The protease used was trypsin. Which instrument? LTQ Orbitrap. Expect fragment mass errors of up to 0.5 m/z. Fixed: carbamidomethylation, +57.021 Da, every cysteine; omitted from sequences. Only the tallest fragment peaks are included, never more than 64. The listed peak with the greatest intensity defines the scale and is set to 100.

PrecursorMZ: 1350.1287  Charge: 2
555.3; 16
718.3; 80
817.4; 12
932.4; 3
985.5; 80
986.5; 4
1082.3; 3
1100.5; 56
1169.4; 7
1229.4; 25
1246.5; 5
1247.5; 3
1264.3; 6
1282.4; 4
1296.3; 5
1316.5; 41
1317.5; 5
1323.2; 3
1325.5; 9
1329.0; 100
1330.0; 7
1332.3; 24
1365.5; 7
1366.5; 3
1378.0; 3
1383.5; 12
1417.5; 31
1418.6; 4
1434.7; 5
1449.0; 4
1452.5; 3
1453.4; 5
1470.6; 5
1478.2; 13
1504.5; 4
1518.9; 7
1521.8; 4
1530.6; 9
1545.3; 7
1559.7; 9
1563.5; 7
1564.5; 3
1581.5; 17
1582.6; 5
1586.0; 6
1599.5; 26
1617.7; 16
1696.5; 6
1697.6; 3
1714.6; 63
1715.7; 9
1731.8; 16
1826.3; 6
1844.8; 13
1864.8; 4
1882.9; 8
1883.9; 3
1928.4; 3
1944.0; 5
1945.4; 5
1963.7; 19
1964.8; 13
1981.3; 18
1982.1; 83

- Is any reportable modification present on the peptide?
  The answer is no.

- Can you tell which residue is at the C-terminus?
  Arginine, R.

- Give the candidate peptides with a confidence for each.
  SSSTVYMVLNSLTSEDPAVYYCGR 99%

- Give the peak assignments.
  555.3 (y4), 718.3 (y5), 817.4 (y6), 985.5 (y8), 1100.5 (y9), 1229.4 (y10), 1316.5 (y11), 1417.5 (y12), 1530.6 (y13), 1617.7 (y14), 1731.8 (y15), 1844.8 (y16), 1944.0 (y17), 1282.4 (b12), 1383.5 (b13), 1470.6 (b14), 1599.5 (b15), 1714.6 (b16), 1882.9 (b18), 1982.1 (b19), 1864.8 (b18-H2O), 1963.7 (b19-H2O), 986.5 (y8 13C), 1317.5 (y11 13C), 1418.6 (y12 13C), 1715.7 (b16 13C), 1883.9 (b18 13C), 1964.8 (b19-H2O 13C)